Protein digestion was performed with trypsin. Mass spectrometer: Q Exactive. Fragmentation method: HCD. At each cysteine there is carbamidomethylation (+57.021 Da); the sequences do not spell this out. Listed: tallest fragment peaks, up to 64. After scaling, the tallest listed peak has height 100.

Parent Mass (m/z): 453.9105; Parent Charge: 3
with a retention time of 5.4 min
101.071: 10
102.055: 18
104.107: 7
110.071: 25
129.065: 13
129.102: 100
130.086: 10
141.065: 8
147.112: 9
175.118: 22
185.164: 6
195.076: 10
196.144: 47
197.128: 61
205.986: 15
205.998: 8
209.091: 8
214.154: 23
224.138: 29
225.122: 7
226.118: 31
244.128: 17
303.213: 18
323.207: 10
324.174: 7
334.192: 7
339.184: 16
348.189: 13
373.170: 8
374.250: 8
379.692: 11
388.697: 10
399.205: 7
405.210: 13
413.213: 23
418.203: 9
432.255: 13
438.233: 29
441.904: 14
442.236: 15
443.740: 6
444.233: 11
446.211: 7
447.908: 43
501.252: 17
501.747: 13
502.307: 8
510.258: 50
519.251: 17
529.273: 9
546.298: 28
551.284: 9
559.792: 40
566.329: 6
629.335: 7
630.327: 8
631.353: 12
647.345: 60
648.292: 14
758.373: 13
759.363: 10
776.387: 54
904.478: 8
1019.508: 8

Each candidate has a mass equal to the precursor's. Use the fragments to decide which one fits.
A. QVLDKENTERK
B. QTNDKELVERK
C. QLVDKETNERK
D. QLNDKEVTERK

C (QLVDKETNERK).

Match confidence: very strong
What each peak is: 129.102 = y1-H2O | 647.345 = y5 | 776.387 = y6 | 510.258 = y8^2 | 447.908 = p-H2O^3 | 559.792 = y9^2 | 438.233 = b4-H2O | 224.138 = b2-H2O | 546.298 = y4 | 214.154 = a2 | 303.213 = y2 | 102.055 = Imm-E | 244.128 = internal DK | 501.252 = y8-H2O^2 | 348.189 = b6-H2O^2 | 501.747 = y8-NH3^2 | 758.373 = y6-H2O | 432.255 = y3 | 379.692 = y6-H2O^2 | 444.233 = y7-NH3^2 | 323.207 = b3-H2O | 759.363 = y6-NH3 | 388.697 = y6^2 | 101.071 = a1 | 130.086 = y1-NH3 | 529.273 = y4-NH3 | 147.112 = y1 | 551.284 = y9-NH3^2 | 904.478 = y7 | 373.170 = internal DKE | 1019.508 = y8 | 324.174 = y5^2 | 399.205 = b7-NH3^2 | 629.335 = y5-H2O | 225.122 = b2-NH3 | 443.740 = y7-H2O^2 | 566.329 = b5-H2O